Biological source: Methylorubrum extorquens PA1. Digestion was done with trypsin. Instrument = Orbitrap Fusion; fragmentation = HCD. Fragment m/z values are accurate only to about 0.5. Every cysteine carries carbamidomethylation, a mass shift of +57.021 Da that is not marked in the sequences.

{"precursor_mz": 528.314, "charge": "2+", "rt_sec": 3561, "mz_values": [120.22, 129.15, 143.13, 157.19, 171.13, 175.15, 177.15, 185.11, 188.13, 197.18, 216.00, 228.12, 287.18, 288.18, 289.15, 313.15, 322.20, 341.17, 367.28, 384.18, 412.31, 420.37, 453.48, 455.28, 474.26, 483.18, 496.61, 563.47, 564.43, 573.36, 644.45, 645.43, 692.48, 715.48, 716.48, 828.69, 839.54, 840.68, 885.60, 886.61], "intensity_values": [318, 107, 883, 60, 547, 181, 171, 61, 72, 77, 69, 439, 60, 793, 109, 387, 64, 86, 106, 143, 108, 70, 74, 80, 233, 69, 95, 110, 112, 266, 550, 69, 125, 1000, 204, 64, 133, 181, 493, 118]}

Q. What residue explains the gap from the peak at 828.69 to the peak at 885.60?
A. That is a gap of 56.91, so it matches glycine (G) (residue mass 57.02).

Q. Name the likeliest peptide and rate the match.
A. {"AVGIAAVADLR": "99%"}

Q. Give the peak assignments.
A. y1 = 175.15, y2 = 288.18, y4 = 474.26, y5 = 573.36, y5²⁺ = 287.18, y6 = 644.45, y7 = 715.48, y8 = 828.69, y9 = 885.60, b2 = 171.13, b3 = 228.12, b4 = 341.17, b5 = 412.31, b6 = 483.18, y1-H2O = 157.19, b7-H2O = 564.43, a2 = 143.13, a6 = 455.28, y6 M+1 = 645.43, y7 M+1 = 716.48, y9 M+1 = 886.61

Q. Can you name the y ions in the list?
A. y1, y2, y4, y5, y6, y7, y8 and y9.